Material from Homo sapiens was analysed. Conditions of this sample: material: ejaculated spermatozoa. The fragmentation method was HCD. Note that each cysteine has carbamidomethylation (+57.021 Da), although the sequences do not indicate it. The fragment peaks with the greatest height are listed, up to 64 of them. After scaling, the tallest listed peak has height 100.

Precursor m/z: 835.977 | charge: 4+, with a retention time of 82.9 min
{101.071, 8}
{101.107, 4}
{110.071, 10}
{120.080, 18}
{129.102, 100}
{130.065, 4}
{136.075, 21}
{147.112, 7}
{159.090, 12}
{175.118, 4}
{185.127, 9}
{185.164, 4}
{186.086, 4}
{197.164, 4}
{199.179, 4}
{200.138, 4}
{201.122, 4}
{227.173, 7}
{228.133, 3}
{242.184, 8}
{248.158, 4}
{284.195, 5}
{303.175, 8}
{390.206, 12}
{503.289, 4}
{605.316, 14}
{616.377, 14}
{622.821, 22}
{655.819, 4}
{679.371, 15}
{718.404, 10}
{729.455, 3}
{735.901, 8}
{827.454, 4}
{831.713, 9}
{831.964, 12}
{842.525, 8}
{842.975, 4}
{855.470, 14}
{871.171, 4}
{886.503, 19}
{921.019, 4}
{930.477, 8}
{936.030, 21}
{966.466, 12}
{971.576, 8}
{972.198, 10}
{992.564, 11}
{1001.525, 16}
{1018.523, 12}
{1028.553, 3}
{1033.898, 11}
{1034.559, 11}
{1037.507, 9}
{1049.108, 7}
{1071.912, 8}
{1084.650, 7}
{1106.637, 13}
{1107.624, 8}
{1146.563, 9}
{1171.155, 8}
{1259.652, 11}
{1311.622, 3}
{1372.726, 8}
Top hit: KINASTDSLAKDLIVSALKLIQYHLTQQTK
Confidence in the match: near certain
Modified residues: none
Backbone bonds with an ion: 21 of 29
Protein: A-kinase anchor protein 4 (AKAP4, Q5JQC9)
Position in protein: 532-561
Protein's organism: Homo sapiens
Measured neutral mass: 3339.879 Da
Assigned peaks:
- y1+, 147.11
- y2+, 248.16
- y5+, 605.32
- y6+, 718.40
- y7+, 855.47
- y8+, 1018.52
- y9+, 1146.56
- y10+, 1259.65
- y11+, 1372.73
- y14++, 842.98
- y15++, 886.50
- y16++, 936.03
- y17++, 992.56
- y18++, 1049.11
- y19++, 1106.64
- y23+++, 871.17
- y26+++, 972.20
- y28+++, 1033.90
- b2+, 242.18
- b9+, 930.48
- b10+, 1001.53
- b12++, 622.82
- b13++, 679.37
- b14++, 735.90
- b18++, 921.02
- y1-H2O+, 129.10
- a1+, 101.11
- p-NH3++++, 831.71
- int. LA, 185.13
- int. NA, 186.09
- int. LI-CO, 199.18
- int. AK, 200.14
- int. SL, 201.12
- int. LI, 227.17
- int. IN, 228.13
- immonium Q, 101.07
- immonium H, 110.07
- immonium Y, 136.08
- p-NH3++++ M+1, 831.96